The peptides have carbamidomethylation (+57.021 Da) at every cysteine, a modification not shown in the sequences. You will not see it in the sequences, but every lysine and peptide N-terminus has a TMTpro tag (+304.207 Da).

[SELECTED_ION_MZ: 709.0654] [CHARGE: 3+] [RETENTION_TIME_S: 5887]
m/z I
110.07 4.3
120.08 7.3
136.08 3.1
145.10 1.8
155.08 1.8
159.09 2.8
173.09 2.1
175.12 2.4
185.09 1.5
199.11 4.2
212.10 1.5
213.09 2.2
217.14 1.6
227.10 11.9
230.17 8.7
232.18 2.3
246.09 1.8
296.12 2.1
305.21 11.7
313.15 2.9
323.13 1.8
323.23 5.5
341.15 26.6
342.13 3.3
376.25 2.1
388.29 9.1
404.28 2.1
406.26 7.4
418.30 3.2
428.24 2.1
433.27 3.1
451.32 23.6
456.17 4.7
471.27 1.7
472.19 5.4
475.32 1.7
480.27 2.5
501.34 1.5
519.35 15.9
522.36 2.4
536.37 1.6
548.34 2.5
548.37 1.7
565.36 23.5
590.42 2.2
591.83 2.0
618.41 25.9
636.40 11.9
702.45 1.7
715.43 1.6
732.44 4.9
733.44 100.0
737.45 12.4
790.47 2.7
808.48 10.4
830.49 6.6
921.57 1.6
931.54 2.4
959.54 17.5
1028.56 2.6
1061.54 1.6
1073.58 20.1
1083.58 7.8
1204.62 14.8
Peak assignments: 451.32: y1, 565.36: y2, 636.40: y3, 737.45: y4, 808.48: y5, 921.57: y6, 406.26: b1, 519.35: b2, 618.41: b3, 733.44: b4, 830.49: b5, 959.54: b6, 1073.58: b7, 1204.62: b8, 548.34: y2-NH3, 790.47: y5-H2O, 501.34: b2-H2O, 715.43: b4-H2O, 590.42: a3, 931.54: a6, 145.10: internal AT-CO, 155.08: internal AT-H2O, 173.09: internal AT, 185.09: internal DP-CO, 199.11: internal PE-CO, 213.09: internal DP, 227.10: internal PE, 246.09: internal NM, 323.13: internal PEN-H2O, 341.15: internal PEN, 342.13: internal DPE, 456.17: internal DPEN, 472.19: internal PENM, 305.21: intact tag
Peptide candidates:
#1 TLVDPENMLATANK	99%
Share of listed intensity explained: 80% | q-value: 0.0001 | Precursor neutral mass: 2124.174 Da | Order taken from the database: none

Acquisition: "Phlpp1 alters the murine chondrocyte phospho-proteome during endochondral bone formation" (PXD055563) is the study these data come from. Source species: Mus musculus. The sample: material: chondrocytes; extract: total protein (unenriched); fraction: 08. Proteins were digested with trypsin. Source instrument: Orbitrap Fusion Lumos.